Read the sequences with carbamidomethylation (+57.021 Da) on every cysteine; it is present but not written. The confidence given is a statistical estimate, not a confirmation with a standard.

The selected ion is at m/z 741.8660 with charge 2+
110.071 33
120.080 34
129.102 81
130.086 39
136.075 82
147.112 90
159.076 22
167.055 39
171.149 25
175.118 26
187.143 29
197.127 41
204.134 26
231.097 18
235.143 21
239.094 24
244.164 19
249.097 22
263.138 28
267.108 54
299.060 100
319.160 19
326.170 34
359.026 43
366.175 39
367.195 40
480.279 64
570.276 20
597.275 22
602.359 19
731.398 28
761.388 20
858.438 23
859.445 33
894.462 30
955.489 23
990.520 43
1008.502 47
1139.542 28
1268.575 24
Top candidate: LTEMNYEGRLEK
How sure: very strong
Molecular formula: C63H103N17O22S
Precursor mass error: -0.7 ppm
Matched intensity: 41%
Bond coverage: 7 of 11
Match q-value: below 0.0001
Protein match: Nuclear pore complex protein Nup98-Nup96 (NUP98, A0A671V005)
Observed mass: 1481.717 Da
Matched peaks: 147.11 [y1]; 136.08 [imm. Y]; 129.10 [y1-H2O]; 1008.50 [y8]; 197.13 [b2-H2O]; 130.09 [y1-NH3]; 326.17 [b3-H2O]; 894.46 [y7]; 187.14 [a2]; 1139.54 [y9]; 731.40 [y6]; 1268.58 [y10]; 570.28 [y9++]; 602.36 [y5]

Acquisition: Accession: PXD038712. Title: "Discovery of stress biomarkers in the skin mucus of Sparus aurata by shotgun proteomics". Sample origin: Sparus aurata. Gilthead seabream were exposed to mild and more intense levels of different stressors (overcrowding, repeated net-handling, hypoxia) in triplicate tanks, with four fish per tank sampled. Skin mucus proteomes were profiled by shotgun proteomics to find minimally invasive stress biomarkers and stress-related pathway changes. Sample details: material: skin mucus; treatment: hypoxia. The peptides result from digestion with trypsin. The mass spectrometer used for acquisition was Q Exactive.